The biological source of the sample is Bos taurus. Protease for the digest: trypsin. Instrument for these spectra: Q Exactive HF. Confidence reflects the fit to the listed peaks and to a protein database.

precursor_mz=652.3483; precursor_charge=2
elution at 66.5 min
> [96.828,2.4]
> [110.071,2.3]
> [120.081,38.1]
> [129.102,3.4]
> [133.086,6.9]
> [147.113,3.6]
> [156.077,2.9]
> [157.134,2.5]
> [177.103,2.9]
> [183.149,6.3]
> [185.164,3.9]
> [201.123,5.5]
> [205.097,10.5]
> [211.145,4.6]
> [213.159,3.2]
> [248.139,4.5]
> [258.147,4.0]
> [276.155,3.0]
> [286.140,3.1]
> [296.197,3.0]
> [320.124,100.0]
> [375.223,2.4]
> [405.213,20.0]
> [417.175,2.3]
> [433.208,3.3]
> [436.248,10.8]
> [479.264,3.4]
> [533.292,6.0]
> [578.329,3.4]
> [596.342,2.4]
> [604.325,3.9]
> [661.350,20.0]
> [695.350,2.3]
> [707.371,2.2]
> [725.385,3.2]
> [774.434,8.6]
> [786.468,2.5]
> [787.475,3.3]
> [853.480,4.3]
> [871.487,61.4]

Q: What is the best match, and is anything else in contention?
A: FGDLPLGAGTVEK
Match confidence: 99%
Next best: none close

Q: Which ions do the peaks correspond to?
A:
- b3, 320.124
- y9, 871.487
- imm(F), 120.081
- a4, 405.213
- y7, 661.350
- y9++, 436.248
- b2, 205.097
- y8, 774.434
- int(LP-CO), 183.149
- y5, 533.292
- int(TV), 201.123
- int(LP), 211.145
- y9-H2O, 853.480
- y2-H2O, 258.147
- y6, 604.325
- y1, 147.113
- y1-H2O, 129.102
- b4, 433.208
- int(GDL), 286.140
- y2, 276.155
- a2, 177.103
- y3, 375.223

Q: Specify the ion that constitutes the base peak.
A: That peak, m/z 320.124, is b3: the first 3 residues (FGD), charge 1+.

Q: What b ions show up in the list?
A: b2, b3 and b4.

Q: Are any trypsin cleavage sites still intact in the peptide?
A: Missed cleavages: none.